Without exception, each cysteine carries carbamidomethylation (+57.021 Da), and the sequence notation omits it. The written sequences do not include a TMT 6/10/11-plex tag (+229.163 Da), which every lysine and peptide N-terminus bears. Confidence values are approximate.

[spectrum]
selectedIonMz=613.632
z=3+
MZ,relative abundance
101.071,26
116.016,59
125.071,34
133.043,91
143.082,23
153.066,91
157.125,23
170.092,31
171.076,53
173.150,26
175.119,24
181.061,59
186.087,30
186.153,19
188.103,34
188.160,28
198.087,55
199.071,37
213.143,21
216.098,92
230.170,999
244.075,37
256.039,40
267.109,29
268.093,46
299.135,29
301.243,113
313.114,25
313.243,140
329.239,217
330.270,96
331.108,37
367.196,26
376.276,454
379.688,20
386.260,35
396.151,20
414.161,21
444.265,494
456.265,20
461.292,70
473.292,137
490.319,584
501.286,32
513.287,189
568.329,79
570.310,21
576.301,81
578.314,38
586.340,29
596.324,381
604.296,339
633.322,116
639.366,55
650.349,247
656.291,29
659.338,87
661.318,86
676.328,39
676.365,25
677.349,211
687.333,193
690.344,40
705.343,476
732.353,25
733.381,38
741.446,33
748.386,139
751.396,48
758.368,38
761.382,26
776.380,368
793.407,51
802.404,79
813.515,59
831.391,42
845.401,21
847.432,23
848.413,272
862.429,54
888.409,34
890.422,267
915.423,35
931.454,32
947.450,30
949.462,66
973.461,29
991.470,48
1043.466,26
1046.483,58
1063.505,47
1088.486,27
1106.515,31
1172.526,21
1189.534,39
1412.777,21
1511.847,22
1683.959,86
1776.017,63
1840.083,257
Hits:
- VDCTANTN(-nh3)TCNK [strong]
Source protein: Protein disulfide-isomerase A3 (PDIA3, P30101) | Protein positions: 83-94 | Species: Homo sapiens | Observed mass: 1837.874 Da | Residues the ladder does not order: none
Fragment annotation: Imm-C(cam) = 133.04; internal TN(-nh3)-CO = 171.08; internal TN(-nh3)-H2O = 181.06; internal AN = 186.09; internal NT-CO = 188.10; internal NT-H2O = 198.09; internal TN(-nh3) = 199.07; internal NT = 216.10; whole tag = 230.17; a1 = 301.24; internal NTN(-nh3) = 313.11; b1 = 329.24; y4-H2O 2+ = 367.20; y1 = 376.28; internal NTN(-nh3)T = 414.16; b2 = 444.27; y2-NH3 = 473.29; y2 = 490.32; a3 = 576.30; b3 = 604.30; y3-NH3 = 633.32; y3 = 650.35; a4 = 677.35; b4-H2O = 687.33; b4 = 705.34; y4-H2O = 733.38; a5 = 748.39; y4 = 751.40; b5-H2O = 758.37; b5 = 776.38; y5-NH3 = 831.39; y5 = 848.41; a6 = 862.43; b6 = 890.42; y6-H2O = 931.45; y6 = 949.46; b7-H2O = 973.46; b7 = 991.47; y7-NH3 = 1046.48; y7 = 1063.51; b8 = 1088.49; b9 = 1189.53

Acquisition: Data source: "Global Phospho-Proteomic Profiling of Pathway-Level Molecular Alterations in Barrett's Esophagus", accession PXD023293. The biological material was derived from Homo sapiens. Enzyme: trypsin. Which instrument? Q Exactive HF-X. Processing: isotope clusters collapsed and converted to charge 1; other peaks left as measured.